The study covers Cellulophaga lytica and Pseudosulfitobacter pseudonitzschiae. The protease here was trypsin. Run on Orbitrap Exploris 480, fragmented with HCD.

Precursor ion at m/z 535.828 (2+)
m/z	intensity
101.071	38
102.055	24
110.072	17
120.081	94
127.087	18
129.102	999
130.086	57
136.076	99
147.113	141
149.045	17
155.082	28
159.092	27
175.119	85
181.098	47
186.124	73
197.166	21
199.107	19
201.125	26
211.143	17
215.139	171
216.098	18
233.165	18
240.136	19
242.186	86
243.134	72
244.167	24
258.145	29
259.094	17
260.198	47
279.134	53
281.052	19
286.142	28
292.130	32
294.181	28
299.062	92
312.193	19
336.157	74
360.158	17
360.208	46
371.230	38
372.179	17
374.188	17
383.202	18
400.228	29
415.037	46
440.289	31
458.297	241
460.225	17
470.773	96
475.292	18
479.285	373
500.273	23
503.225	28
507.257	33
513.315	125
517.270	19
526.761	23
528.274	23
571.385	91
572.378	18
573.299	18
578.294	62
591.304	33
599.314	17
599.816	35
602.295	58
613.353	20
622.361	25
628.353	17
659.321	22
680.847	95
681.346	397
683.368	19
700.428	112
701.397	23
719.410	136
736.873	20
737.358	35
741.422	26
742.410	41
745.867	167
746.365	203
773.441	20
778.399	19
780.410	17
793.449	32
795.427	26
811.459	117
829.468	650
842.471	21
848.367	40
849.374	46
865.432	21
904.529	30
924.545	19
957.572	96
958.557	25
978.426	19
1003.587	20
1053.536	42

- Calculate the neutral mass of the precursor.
  1069.641 Da. Working: subtract the proton mass 1.00728 from the m/z, then multiply by 2.

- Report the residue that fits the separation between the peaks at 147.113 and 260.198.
  Subtraction gives 113.085, which matches the residue mass of leucine or isoleucine (L/I) (113.084).

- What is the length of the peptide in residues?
  Peptide length = 9 residues.

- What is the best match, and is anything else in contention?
  IKEELPTLK
Conf.: 99%

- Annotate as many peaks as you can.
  {"E immonium": 102.06, "y1-H2O": 129.10, "y1-NH3": 130.09, "y1": 147.11, "b2": 242.19, "y2": 260.20, "internal LPT-H2O": 294.18, "internal LPT": 312.19, "b3": 371.23, "internal EEL": 372.18, "y4-H2O": 440.29, "y4": 458.30, "y8-NH3 2+": 470.77, "y8 2+": 479.29, "b4": 500.27, "y5": 571.39, "b5": 613.35, "y6": 700.43, "b7-H2O": 793.45, "b7": 811.46, "y7": 829.47, "b8": 924.55, "y8": 957.57}

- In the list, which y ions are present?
  y1, y2, y4, y5, y6, y7 and y8.

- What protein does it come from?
  Uncharacterized protein (Celly_1120, F0RFK0, Cellulophaga lytica), residues 87 to 95.

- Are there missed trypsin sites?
  1 missed: after K2.